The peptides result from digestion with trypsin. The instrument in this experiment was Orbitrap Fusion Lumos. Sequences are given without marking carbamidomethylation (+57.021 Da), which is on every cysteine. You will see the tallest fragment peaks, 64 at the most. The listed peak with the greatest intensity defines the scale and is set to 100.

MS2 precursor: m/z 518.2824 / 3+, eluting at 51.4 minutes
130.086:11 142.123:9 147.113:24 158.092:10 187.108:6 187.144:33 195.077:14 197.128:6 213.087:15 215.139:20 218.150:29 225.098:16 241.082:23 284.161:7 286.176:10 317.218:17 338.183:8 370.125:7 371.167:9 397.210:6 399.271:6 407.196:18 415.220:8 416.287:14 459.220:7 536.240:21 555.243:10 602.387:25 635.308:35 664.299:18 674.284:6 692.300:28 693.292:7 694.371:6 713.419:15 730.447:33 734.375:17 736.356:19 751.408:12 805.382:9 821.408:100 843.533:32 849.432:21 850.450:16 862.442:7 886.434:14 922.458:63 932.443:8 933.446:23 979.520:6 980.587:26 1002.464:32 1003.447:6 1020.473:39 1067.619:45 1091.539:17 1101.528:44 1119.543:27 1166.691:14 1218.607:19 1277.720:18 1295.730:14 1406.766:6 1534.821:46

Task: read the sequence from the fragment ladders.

The neutral mass of the precursor (m/z 518.2824, 3+) is 1551.825 Da.

y ladder, starting at 19.018 for water plus a proton, read from the C-terminus:
y1 147.113: +128.095 = K
y2 218.150: +71.037 = A
y3 317.218: +99.068 = V
y4 416.287: +99.069 = V
y6 602.387: +186.100 = a mass that would fit S + V
y7 730.447: +128.060 = Q
y8 843.533: +113.086 = L/I
y9 980.587: +137.054 = H
y10 1067.619: +87.032 = S
y11 1166.691: +99.072 = V
y12 1295.730: +129.039 = E
Last y -> MH+ (whole peptide): 257.10 = a mass that would fit A + W, or C(+57.02) + P, or E + Q

That gives [257.10]EVSHLQ[186.100]VVAK; these steps do not settle the rest. Any L could be I.

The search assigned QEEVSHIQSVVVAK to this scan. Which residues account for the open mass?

257.10: QE, 257.101 by calculation
186.100: SV, 186.100 by calculation
Whole peptide: calculated 1551.826 Da, measured 1551.825.

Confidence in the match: 0.99
Explained peaks: 147.113 is y1, 218.150 is y2, 317.218 is y3, 416.287 is y4, 602.387 is y6, 730.447 is y7, 843.533 is y8, 980.587 is y9, 1067.619 is y10, 1166.691 is y11, 1295.730 is y12, 130.086 is y1-NH3, 713.419 is y7-NH3, 1277.720 is y12-H2O, 1406.766 is y13-H2O, 241.082 is b2-NH3, 370.125 is b3-NH3, 555.243 is b5-H2O, 692.300 is b6-H2O, 805.382 is b7-H2O, 933.446 is b8-H2O, 1020.473 is b9-H2O, 1119.543 is b10-H2O, 1218.607 is b11-H2O, 187.108 is internal VS, 225.098 is internal SH, 286.176 is internal SVV, 338.183 is internal SHI
Likely co-fragmented peptide: ITSVVEMEK, 2+, precursor 518.27. Ions: 215.139 is b2, 407.196 is y3, 536.240 is y4, 635.308 is y5, 734.375 is y6, 821.408 is y7, 922.458 is y8